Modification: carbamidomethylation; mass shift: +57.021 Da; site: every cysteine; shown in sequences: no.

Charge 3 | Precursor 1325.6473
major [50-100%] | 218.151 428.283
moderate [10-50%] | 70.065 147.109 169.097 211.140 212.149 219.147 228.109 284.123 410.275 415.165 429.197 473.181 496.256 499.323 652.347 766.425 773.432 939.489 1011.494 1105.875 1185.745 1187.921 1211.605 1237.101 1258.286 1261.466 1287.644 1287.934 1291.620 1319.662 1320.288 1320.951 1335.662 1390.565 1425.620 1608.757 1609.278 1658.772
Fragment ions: 218.151 [y2], 428.283 [y4], 499.323 [y5], 1335.662 [y12], 284.123 [b3], 415.165 [b4], 1425.620 [b13], 410.275 [y4-H2O], 1319.662 [parent-H2O+++], 70.065 [Imm-P]
Match: DAPMFVVGVNEHEYKPELNVVSNASCTTNCLAPLAK (weak, 60%)

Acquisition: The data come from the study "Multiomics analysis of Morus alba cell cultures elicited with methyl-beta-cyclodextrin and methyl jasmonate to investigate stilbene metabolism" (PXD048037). Sampled organism(s): Morus alba. Recorded for this sample: material: suspension culture cells; extract: total protein, phenol extraction, tryptic digest; time: 24 h. The proteins were cleaved with trypsin. For these measurements the instrument was 6550 iFunnel Q-TOF LC/MS and fragmentation was done by CID.